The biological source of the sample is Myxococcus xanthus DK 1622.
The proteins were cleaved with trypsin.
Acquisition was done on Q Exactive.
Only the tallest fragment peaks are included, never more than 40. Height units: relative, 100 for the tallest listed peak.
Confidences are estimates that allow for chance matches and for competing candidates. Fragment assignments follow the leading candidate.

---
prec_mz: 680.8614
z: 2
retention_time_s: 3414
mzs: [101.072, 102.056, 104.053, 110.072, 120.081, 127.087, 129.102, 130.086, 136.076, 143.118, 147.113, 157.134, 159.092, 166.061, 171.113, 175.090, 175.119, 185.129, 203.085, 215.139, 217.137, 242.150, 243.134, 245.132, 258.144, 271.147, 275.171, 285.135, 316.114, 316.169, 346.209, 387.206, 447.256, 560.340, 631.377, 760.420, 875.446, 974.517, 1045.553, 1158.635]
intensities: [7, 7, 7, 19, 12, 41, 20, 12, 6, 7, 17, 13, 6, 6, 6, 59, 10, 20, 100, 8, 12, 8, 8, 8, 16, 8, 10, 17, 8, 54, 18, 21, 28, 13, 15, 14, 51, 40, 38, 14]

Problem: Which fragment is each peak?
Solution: {"imm. Q": 101.072, "imm. E": 102.056, "imm. M": 104.053, "y1-H2O": 129.102, "y1-NH3": 130.086, "int AV-CO": 143.118, "y1": 147.113, "int LA-CO": 157.134, "int AV": 171.113, "a2": 175.090, "int LA": 185.129, "b2": 203.085, "int LT": 215.139, "int ML-CO": 217.137, "int ML": 245.132, "y2-NH3": 258.144, "y2": 275.171, "int DEA": 316.114, "b3": 316.169, "y3": 346.209, "b4": 387.206, "y4": 447.256, "y5": 560.340, "y6": 631.377, "y7": 760.420, "y8": 875.446, "y9": 974.517, "y10": 1045.553, "y11": 1158.635}

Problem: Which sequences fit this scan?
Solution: AMLAVDEALTAQK (very high)

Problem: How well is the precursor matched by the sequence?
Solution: The calculated value is m/z 680.8607, and the resulting error is +1.1 ppm.